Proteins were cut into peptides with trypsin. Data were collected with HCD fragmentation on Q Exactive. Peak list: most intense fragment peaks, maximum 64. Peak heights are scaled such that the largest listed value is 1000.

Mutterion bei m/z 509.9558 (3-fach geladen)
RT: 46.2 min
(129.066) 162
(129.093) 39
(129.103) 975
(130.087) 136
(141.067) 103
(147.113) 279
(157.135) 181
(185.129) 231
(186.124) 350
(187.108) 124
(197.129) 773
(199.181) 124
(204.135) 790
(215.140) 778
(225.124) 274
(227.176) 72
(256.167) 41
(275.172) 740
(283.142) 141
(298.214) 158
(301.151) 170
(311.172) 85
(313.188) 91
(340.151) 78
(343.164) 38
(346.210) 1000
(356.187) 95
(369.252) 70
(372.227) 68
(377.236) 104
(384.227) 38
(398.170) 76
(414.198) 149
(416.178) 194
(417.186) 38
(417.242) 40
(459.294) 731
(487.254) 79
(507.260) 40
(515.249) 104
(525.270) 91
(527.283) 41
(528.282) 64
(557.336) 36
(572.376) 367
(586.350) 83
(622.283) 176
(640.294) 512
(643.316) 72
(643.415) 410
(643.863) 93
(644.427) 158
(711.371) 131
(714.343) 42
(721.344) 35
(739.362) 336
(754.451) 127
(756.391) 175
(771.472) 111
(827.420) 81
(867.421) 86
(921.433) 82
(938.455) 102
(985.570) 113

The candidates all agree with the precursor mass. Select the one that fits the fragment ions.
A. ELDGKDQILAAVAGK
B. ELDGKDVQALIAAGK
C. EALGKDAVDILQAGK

B, that is, ELDGKDVQALIAAGK.

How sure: 99%
Identified fragments: 147.11 (y1), 204.14 (y2), 275.17 (y3), 346.21 (y4), 459.29 (y5), 572.38 (y6), 643.42 (y7), 771.47 (y8), 985.57 (y10), 557.34 (y11(2+)), 129.10 (y1-18), 130.09 (y1-17), 186.12 (y2-18), 187.11 (y2-17), 754.45 (y8-17), 225.12 (b2-18), 340.15 (b3-18), 525.27 (b5-18), 640.29 (b6-18), 739.36 (b7-18), 867.42 (b8-18), 938.46 (b9-18), 215.14 (a2), 129.07 (int AG), 157.14 (int AL-28), 185.13 (int AL), 199.18 (int LI-28), 227.18 (int LI), 256.17 (int IAA), 298.21 (int ALI), 301.15 (int DGK), 313.19 (int QAL), 343.16 (int DVQ), 369.25 (int ALIA), 414.20 (int DVQA), 416.18 (int DGKD)